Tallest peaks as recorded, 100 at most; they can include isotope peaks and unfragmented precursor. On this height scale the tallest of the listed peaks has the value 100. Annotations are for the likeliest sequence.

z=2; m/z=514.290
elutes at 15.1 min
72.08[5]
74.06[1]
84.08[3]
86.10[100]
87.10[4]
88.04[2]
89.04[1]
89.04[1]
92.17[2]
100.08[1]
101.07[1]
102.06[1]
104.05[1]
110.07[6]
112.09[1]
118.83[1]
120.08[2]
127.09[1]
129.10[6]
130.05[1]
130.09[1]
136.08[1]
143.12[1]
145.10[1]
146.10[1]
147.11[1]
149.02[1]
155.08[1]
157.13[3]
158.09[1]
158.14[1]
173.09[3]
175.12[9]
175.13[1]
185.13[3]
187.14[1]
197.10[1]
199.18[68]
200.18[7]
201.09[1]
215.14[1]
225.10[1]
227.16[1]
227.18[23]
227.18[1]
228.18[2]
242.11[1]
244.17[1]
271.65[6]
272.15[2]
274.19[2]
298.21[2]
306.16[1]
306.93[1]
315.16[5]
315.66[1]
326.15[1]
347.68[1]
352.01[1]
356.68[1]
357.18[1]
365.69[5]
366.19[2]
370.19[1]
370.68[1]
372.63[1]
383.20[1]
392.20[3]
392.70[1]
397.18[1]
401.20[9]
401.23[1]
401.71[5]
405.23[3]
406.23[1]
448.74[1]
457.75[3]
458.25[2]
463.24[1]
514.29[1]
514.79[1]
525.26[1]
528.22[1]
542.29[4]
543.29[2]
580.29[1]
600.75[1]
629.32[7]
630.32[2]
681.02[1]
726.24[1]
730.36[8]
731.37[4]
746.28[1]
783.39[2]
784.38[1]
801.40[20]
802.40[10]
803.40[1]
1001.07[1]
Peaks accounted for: 175.12 is y1, 274.19 is y2, 405.23 is y3, 542.29 is y4, 271.65 is y4 2+, 629.32 is y5, 315.16 is y5 2+, 730.36 is y6, 365.69 is y6 2+, 801.40 is y7, 401.20 is y7 2+, 457.75 is y8 2+, 227.18 is b2, 298.21 is b3, 158.09 is y1-NH3, 525.26 is y4-NH3, 306.16 is y5-H2O 2+, 356.68 is y6-H2O 2+, 783.39 is y7-H2O, 784.38 is y7-NH3, 392.20 is y7-H2O 2+, 448.74 is y8-H2O 2+, 199.18 is a2, 514.29 is prec 2+, 145.10 is int(AT-CO), 155.08 is int(AT-H2O), 157.13 is int(IA-CO), 173.09 is int(AT), 185.13 is int(IA), 197.10 is int(SH-CO), 225.10 is int(SH), 326.15 is int(TSH), 397.18 is int(ATSH), 72.08 is Imm-V, 74.06 is Imm-T, 86.10 is Imm-L/I, 104.05 is Imm-M, 110.07 is Imm-H, 112.09 is Imm-R-NH3, 87.10 is Imm-L/I M+1, 146.10 is int(AT-CO) M+1, 158.14 is int(IA-CO) M+1, 200.18 is a2 M+1, 228.18 is b2 M+1, 272.15 is y4 2+ M+1, 315.66 is y5 2+ M+1, 357.18 is y6-H2O 2+ M+1, 366.19 is y6 2+ M+1, 392.70 is y7-H2O 2+ M+1, 401.71 is y7 2+ M+1, 406.23 is y3 M+1, 458.25 is y8 2+ M+1, 514.79 is prec 2+ M+1, 543.29 is y4 M+1, 630.32 is y5 M+1, 731.37 is y6 M+1, 802.40 is y7 M+1, 803.40 is y7 M+2
Ranking:
* LIATSHMVR [0.99]
Mods: none
Explained intensity: 92%
Cleavages seen: 8 of 8
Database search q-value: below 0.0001
Protein match: 5'-nucleotidase (nutA, B6EHI5)
Position in protein: 391-399
Order not shown by the fragments: none

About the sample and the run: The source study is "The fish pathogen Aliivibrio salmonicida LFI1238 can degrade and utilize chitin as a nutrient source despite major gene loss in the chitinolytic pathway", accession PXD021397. The sample was obtained from Aliivibrio salmonicida LFI1238. The protease here was trypsin. Precursors were fragmented using HCD; instrument: Q Exactive.